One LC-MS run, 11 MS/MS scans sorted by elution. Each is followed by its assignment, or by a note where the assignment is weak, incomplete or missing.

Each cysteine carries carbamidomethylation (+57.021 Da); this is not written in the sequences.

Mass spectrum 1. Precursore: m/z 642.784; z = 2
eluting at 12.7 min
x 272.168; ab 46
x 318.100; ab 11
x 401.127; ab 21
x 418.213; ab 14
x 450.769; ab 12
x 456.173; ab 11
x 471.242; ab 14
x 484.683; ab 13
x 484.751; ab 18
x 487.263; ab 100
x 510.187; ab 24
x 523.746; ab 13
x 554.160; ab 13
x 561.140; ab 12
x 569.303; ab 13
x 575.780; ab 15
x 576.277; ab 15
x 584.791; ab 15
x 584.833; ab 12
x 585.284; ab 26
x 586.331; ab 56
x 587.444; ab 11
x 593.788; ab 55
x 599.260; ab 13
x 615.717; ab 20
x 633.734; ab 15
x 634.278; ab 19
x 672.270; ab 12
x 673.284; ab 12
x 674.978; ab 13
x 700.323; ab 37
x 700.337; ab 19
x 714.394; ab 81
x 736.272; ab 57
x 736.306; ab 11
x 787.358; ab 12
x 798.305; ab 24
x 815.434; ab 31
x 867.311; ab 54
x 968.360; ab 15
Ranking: {"S[+79.9663]NSTTQVSQPR": "55%", "SNS[+79.9663]TTQVSQPR": "30%", "SNST[+79.9663]TQVSQPR": "10%"}
Assigned peaks (first sequence):
272.168: y2
487.263: y4
586.331: y5
714.394: y6
815.434: y7
798.305: b7
569.303: y5-NH3
554.160: b5-NH3
700.323: b7-H3PO4
787.358: b8-H3PO4
867.311: b8-H2O
593.788: p-H3PO4^2+
634.278: p-NH3^2+

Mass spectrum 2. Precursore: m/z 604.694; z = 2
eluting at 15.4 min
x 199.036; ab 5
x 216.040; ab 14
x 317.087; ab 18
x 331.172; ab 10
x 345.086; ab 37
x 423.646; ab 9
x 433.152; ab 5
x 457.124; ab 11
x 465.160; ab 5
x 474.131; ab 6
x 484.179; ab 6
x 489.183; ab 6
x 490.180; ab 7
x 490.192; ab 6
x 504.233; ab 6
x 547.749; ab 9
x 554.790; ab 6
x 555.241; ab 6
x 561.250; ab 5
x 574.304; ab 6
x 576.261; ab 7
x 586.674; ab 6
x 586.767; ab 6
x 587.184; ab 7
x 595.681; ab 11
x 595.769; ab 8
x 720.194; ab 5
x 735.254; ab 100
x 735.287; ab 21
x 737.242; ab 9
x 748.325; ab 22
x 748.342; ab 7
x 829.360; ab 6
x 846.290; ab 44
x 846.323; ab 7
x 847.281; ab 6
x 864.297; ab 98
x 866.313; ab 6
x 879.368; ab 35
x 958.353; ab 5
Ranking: {"Y[+79.9663]TEMDY[+79.9663]AR": "85%", "anything else": "15%"}
Mods: phosphorylation on Y1 and phosphorylation on Y6
Chemical formula: C45H67N11O22P2S
Bonds covered: 3 of 7
Assigned peaks:
489.183: y3
735.254: y5
864.297: y6
345.086: b2
474.131: b3
720.194: b5
587.184: y4-NH3
846.290: y6-H2O
847.281: y6-NH3
423.646: y6-H2O^2+
216.040: a1
317.087: a2
595.681: p-H2O^2+

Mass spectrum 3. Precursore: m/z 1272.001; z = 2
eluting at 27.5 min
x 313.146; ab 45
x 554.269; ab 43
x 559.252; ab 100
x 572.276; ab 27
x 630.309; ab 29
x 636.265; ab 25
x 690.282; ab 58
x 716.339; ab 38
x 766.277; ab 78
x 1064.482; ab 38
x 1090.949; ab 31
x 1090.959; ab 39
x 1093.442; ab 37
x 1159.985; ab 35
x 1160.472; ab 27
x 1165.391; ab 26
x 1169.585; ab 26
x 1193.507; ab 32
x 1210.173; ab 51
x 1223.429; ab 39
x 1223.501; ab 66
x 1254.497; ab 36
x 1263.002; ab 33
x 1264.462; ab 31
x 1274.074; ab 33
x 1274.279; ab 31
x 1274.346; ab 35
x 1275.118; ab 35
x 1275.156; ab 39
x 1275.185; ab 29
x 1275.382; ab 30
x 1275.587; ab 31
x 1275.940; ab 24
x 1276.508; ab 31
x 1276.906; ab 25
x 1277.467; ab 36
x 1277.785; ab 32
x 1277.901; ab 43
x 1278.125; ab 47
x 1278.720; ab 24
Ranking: {"[-17.0265]-QDHPSSMGVY[+79.9663]GQESGGFSGPGENR": "85%", "anything else": "15%"}
Mods: cyclisation to pyroglutamate on the N-terminus and phosphorylation on Y10
Chemical formula: C102H148N31O42PS
Bonds covered: 6 of 23
Assigned peaks:
572.276: y5
716.339: y7
1064.482: y11
1193.507: y12
766.277: b7
1165.391: b10
554.269: y5-H2O
1263.002: p-H2O^2+
559.252: int(PSSMGV)

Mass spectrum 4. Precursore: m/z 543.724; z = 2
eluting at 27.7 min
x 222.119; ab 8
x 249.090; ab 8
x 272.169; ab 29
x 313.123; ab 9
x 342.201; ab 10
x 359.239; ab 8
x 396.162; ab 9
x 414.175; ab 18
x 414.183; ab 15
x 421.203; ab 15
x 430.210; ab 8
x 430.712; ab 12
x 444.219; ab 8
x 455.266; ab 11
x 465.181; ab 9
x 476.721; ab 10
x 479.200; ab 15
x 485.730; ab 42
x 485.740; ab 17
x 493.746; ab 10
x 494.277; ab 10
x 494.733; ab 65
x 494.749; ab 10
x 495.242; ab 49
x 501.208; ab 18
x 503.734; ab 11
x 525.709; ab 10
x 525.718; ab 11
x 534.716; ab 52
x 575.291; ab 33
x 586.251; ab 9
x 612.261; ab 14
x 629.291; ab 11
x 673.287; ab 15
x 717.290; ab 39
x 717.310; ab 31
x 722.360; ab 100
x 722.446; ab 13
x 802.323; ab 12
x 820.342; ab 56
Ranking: {"EHFSFS[+79.9663]PR": "95%"}
Mods: phosphorylation on S6
Chemical formula: C46H64N13O16P
Bonds covered: 5 of 7
Assigned peaks:
272.169: y2
820.342: y6
479.200: y7^2+
414.175: b3
501.208: b4
575.291: y5-H3PO4
722.360: y6-H3PO4
802.323: y6-H2O
430.210: y7-H3PO4^2+
396.162: b3-H2O
717.290: b6-H3PO4
494.733: p-H3PO4^2+
534.716: p-H2O^2+

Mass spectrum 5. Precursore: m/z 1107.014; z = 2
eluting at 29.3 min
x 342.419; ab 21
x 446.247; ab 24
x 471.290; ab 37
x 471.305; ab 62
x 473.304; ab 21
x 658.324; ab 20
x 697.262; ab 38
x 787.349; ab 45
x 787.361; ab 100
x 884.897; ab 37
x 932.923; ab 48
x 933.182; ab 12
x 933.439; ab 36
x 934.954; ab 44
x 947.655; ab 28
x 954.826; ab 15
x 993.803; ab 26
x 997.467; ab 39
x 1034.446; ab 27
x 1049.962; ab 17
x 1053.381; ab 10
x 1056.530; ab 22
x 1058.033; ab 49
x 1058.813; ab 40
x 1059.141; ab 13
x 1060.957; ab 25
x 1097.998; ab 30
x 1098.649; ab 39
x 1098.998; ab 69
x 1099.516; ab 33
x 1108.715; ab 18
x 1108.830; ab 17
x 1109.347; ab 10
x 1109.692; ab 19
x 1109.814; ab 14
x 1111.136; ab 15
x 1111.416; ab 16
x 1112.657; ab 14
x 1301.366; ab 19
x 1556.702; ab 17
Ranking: {"GYKPPDEGPSEY[+79.9663]QTIPLNK": "65%", "GYKPPDEGPSEYQT[+79.9663]IPLNK": "15%", "GYKPPDEGPS[+79.9663]EYQTIPLNK": "10%"}
Assigned peaks (first sequence):
471.290: y4
1056.530: y8
932.923: y16^2+
446.247: b4
658.324: b6
787.361: b7
1058.033: p-H3PO4^2+
1097.998: p-H2O^2+

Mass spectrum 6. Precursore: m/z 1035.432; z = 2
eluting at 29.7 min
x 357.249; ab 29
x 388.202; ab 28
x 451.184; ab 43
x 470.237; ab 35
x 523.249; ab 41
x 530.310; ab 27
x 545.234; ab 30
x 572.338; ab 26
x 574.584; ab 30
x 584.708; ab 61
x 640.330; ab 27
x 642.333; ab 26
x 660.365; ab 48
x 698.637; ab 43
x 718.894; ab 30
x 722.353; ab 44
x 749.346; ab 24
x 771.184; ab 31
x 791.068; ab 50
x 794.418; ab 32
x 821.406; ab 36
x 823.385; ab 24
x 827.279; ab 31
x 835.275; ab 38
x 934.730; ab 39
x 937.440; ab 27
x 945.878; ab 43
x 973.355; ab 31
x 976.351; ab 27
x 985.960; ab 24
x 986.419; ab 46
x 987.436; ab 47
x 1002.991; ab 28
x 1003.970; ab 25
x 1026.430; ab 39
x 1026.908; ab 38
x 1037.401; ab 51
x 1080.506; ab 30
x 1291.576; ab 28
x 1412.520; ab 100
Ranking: {"VGSESVVYTGDY[+79.9663]NMTPDR": "40%", "VGSESVVYTGDYNMT[+79.9663]PDR": "20%", "anything else": "40%"}
Assigned peaks (first sequence):
976.351: y7
1412.520: y11
821.406: b8
470.237: y4-H2O
640.330: b7-H2O
1026.430: p-H2O^2+
1026.908: p-NH3^2+

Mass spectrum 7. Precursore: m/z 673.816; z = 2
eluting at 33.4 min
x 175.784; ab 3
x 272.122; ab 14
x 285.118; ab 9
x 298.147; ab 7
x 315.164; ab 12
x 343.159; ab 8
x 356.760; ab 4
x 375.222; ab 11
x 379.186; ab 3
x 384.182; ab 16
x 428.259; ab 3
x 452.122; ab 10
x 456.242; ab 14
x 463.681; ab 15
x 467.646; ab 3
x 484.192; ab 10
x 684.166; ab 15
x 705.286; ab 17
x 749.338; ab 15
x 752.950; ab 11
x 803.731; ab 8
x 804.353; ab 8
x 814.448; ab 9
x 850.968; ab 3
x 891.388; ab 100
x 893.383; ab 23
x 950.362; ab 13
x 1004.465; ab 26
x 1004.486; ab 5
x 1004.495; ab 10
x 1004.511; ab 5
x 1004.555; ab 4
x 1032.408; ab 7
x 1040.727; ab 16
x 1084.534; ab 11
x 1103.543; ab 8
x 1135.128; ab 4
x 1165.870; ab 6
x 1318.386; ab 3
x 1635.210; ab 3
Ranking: {"AGDVISVY[+79.9663]SDIK": "99%"}
Mods: phosphorylation on Y8
Chemical formula: C56H92N13O23P
Bonds covered: 6 of 11
Assigned peaks:
375.222: y3
705.286: y5
804.353: y6
891.388: y7
1004.465: y8
1103.543: y9
343.159: b4
456.242: b5
315.164: a4
272.122: int(GDV)

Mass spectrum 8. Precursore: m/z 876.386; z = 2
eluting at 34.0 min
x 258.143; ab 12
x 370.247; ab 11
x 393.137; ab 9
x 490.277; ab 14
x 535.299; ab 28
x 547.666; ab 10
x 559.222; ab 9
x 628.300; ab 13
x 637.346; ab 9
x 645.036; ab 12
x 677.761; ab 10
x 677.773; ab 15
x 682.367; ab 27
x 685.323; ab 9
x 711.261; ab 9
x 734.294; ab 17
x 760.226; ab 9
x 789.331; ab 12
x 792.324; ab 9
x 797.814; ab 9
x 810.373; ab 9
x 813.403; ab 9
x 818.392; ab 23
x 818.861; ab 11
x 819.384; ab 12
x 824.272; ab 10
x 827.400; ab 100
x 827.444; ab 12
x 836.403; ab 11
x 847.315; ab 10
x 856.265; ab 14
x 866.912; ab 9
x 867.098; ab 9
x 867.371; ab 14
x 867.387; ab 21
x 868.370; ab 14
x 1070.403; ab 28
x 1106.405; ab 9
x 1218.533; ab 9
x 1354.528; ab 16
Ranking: {"GNLLHFPS[+79.9663]SQGEEEK": "55%", "GNLLHFPSS[+79.9663]QGEEEK": "35%"}
Assigned peaks (first sequence):
1070.403: y9
1354.528: y11
677.773: y11^2+
535.299: b5
682.367: b6
1218.533: b11
258.143: y2-H2O
789.331: y7-NH3
685.323: y12-H3PO4^2+
827.400: p-H3PO4^2+
867.387: p-H2O^2+

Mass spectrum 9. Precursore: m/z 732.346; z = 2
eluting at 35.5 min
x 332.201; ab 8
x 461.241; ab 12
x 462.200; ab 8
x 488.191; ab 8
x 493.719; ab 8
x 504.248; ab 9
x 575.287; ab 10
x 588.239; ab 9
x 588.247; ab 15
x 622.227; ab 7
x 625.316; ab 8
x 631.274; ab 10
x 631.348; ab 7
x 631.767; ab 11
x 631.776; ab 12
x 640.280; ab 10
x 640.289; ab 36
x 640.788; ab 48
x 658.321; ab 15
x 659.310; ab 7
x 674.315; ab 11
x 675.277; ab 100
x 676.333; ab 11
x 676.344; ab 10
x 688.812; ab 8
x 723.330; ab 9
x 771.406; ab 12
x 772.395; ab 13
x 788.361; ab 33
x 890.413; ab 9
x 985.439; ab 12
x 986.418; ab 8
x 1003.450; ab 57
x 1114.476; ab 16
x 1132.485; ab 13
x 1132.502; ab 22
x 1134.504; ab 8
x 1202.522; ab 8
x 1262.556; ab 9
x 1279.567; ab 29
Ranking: {"AIFENTLSTY[+79.9663]PK": "99%"}
Mods: phosphorylation on Y10
Chemical formula: C64H99N14O23P
Bonds covered: 7 of 11
Assigned peaks:
588.239: y4
675.277: y5
788.361: y6
1003.450: y8
1132.485: y9
1279.567: y10
640.280: y10^2+
332.201: b3
461.241: b4
575.287: b5
676.333: b6
985.439: y8-H2O
986.418: y8-NH3
493.719: y8-NH3^2+
1114.476: y9-H2O
1262.556: y10-NH3
631.274: y10-H2O^2+
631.767: y10-NH3^2+
658.321: b6-H2O
659.310: b6-NH3
771.406: b7-H2O
772.395: b7-NH3
1202.522: b10-H2O
723.330: p-H2O^2+
504.248: int(IFEN)
631.776: y10-H2O^2+ 13C

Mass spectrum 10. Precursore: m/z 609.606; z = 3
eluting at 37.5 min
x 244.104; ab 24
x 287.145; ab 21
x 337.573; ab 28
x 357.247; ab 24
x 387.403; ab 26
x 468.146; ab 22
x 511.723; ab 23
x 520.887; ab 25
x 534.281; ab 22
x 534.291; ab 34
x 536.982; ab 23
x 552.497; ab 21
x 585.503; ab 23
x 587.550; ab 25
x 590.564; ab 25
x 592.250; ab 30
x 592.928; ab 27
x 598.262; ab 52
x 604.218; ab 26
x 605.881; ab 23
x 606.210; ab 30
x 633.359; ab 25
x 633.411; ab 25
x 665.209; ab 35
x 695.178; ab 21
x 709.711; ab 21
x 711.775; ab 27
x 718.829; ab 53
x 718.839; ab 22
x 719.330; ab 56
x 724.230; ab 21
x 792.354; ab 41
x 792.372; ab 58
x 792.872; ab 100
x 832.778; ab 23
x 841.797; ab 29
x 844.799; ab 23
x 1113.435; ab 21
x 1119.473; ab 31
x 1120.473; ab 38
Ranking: {"DQFGFINY[+79.9663]EVGDSKK": "90%"}
Mods: phosphorylation on Y8
Chemical formula: C79H116N19O29P
Bonds covered: 5 of 14
Assigned peaks:
534.291: y5
633.359: y6
1119.473: y9
718.829: y12^2+
792.354: y13^2+
719.330: y12^2+ 13C
1120.473: y9 13C

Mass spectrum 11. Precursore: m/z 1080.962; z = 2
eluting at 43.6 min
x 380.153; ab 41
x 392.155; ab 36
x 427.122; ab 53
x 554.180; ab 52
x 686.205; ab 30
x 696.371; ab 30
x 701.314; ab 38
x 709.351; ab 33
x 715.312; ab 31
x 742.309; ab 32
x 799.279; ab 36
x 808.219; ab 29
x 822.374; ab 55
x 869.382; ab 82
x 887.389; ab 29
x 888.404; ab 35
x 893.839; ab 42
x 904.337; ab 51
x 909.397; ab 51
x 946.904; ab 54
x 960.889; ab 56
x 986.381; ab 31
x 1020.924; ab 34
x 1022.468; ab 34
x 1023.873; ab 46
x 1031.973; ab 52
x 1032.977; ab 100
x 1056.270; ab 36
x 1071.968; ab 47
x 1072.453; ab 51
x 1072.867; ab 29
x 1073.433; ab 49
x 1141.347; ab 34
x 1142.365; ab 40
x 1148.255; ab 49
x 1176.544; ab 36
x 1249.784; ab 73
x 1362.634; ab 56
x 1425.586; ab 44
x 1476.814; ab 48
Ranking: {"S[+79.9663]SATSGDIWPGLSAYDNSPR": "35%", "SSATS[+79.9663]GDIWPGLSAYDNSPR": "25%", "SSAT[+79.9663]SGDIWPGLSAYDNSPR": "15%", "SS[+79.9663]ATSGDIWPGLSAYDNSPR": "10%"}
Assigned peaks (first sequence):
822.374: y7
909.397: y8
1022.468: y9
1176.544: y11
1362.634: y12
427.122: b4
686.205: b7
799.279: b8
701.314: b8-H3PO4
887.389: b9-H3PO4
1031.973: p-H3PO4^2+
1071.968: p-H2O^2+
1072.453: p-NH3^2+

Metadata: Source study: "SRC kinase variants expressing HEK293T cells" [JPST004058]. Sample species: Homo sapiens. The sample: strain: HEK293T; material: cell lysate; extract: TiO2 phosphopeptide enrichment. Cleaved with trypsin.